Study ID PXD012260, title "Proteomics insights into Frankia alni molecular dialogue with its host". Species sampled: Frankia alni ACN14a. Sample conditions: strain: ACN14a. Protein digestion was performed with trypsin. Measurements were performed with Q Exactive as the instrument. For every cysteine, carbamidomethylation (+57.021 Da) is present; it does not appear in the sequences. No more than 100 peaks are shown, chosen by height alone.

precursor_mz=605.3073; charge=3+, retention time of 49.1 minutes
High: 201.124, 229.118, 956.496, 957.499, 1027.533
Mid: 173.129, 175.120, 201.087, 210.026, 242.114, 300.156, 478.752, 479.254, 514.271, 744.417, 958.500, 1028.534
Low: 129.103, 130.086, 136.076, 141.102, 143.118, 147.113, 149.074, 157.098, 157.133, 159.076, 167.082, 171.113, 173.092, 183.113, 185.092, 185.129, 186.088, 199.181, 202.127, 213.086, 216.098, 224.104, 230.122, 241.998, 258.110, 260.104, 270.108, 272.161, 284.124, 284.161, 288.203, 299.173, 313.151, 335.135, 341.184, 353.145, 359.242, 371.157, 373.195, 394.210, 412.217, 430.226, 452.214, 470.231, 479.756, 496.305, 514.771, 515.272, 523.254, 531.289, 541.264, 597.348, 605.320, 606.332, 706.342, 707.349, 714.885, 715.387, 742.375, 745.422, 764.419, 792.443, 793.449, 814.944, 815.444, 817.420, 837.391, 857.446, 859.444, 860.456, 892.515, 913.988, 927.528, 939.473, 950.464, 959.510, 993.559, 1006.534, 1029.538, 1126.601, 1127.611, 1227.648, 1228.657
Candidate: DLAEGTTVAPDFTHALR
Reliability: 99%
Modified residues: none; Theoretical neutral mass: 1812.9006 Da; Mass error: -0.3 ppm; Source protein: Oxidoreductase (FRAAL3015, Q0RLE5); Location: 340-356; Measured neutral mass: 1812.900 Da; Order taken from the database: D1-L2, E4-T6, T13-H14
Peak annotations: internal VA-CO at 143.118; internal LA-CO at 157.133; internal GT at 159.076; internal VA at 171.113; internal AE-CO at 173.092; y1+ at 175.120; internal PD-CO at 185.092; internal LA at 185.129; internal AE at 201.087; a2+ at 201.124; a2+ iso1 at 202.127; internal PD at 213.086; b2+ at 229.118; b2+ iso1 at 230.122; internal AEG at 258.110; a3+ at 272.161; internal APD at 284.124; y2+ at 288.203; b3+ at 300.156; y3+ at 359.242; y7++ at 430.226; y8++ at 478.752; y8++ iso1 at 479.254; y8++ iso2 at 479.756; y9++ at 514.271; y9++ iso1 at 514.771; y9++ iso2 at 515.272; y5+ at 597.348; y6+ at 744.417; y6+ iso1 at 745.422; y7+ at 859.444; y8-NH3+ at 939.473; y8+ at 956.496; y8+ iso1 at 957.499; y8+ iso2 at 958.500; y8+ iso3 at 959.510; y9+ at 1027.533; y9+ iso1 at 1028.534; y9+ iso2 at 1029.538; y10+ at 1126.601; y10+ iso1 at 1127.611; y11+ at 1227.648; y11+ iso1 at 1228.657